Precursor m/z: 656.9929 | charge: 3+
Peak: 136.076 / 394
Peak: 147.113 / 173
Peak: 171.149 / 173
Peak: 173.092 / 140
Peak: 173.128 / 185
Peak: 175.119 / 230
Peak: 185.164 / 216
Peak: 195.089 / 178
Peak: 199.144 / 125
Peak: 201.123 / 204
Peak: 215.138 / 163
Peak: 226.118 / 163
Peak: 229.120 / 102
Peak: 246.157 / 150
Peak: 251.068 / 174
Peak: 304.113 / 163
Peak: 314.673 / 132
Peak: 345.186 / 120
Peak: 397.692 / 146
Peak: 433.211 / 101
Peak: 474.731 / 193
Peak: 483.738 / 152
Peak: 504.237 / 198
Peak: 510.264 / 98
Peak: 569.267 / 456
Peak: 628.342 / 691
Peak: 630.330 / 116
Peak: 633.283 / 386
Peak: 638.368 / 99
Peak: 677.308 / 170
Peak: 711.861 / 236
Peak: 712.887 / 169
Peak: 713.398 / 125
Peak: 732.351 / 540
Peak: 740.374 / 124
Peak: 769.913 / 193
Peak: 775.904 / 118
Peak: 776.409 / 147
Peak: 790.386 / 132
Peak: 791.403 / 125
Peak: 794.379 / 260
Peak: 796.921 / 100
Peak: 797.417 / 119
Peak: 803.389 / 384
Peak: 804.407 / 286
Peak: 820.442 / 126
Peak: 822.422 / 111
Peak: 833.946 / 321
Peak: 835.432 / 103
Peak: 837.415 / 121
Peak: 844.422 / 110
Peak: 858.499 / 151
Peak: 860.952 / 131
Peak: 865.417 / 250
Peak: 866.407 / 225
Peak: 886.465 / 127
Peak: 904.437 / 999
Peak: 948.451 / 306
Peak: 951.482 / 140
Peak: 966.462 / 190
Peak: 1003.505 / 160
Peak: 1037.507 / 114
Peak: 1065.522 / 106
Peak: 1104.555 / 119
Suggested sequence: AERPDPQATVTAVEEEAR
Confidence in the match: 0.99
Chemical formula: C81H133N25O32
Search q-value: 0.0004
Explained peaks: y1+ = 175.119, y2+ = 246.157, y4+ = 504.237, y5+ = 633.283, y6+ = 732.351, y7+ = 803.389, y8+ = 904.437, y9+ = 1003.505, y10+ = 1104.555, b5+ = 569.267, b7+ = 794.379, b7++ = 397.692, b8+ = 865.417, b8++ = 433.211, b9+ = 966.462, b9++ = 483.738, b10+ = 1065.522, b9-H2O+ = 948.451, b9-H2O++ = 474.731, a2+ = 173.092, a8+ = 837.415, internal TV-CO = 173.128, internal TV = 201.123, internal PQ = 226.118, internal VE = 229.120

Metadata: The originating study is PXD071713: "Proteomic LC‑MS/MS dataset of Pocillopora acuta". Sample species: Pocillopora acuta. The sample: material: whole larvae (pool of 10); time: planula larva. Proteolysis was carried out with trypsin. Instrument used: Q Exactive HF. Fragmentation used: HCD.